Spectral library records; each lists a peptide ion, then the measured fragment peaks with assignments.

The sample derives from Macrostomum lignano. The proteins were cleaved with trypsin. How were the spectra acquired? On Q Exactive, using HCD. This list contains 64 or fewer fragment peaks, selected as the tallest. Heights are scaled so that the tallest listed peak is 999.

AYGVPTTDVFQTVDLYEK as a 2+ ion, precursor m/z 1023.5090
101.072 <25> "imm Q"
110.072 <25>
120.081 <58> "imm F"
129.103 <270> "y1-H2O"
130.087 <22> "y1-NH3"
136.076 <182> "imm Y"
147.113 <47> "y1"
171.113 <83> "int(PT-CO)"
175.119 <34>
181.097 <39> "int(PT-H2O)"
187.144 <20>
199.108 <77> "int(PT)"
207.113 <333> "a2"
221.092 <25> "int(YG)"
235.108 <490> "b2"
258.145 <48> "y2-H2O"
261.160 <20>
276.135 <24> "int(FQ)"
276.156 <55> "y2"
282.145 <62> "int(PTT-H2O)"
289.155 <21>
292.129 <999> "b3"
292.165 <32>
300.155 <19> "int(PTT)"
316.150 <35> "int(TDV)"
320.161 <22> "int(YGV)"
345.193 <42>
346.177 <32>
363.203 <305> "a4"
389.181 <21>
391.198 <57> "b4"
397.172 <39>
415.183 <207> "int(PTTD)"
439.219 <75> "y3"
468.244 <19>
486.257 <58>
496.241 <28>
514.251 <101> "int(PTTDV)"
552.304 <79> "y4"
591.278 <22>
661.319 <46> "int(PTTDVF)"
667.331 <92> "y5"
766.403 <40> "y6"
789.379 <42>
810.402 <22>
828.412 <78> "y14^2"
867.447 <95> "y7"
872.416 <31>
890.430 <20>
971.483 <25>
978.483 <33> "y8-NH3"
995.507 <59> "y8"
1104.521 <73>
1142.575 <176> "y9"
1207.582 <32>
1208.581 <45>
1217.608 <24>
1241.642 <49> "y10"
1321.671 <18>
1356.670 <35> "y11"
1382.596 <24>
1457.719 <55> "y12"
1558.762 <27> "y13"
1655.820 <235> "y14"
Posterior probability: 99%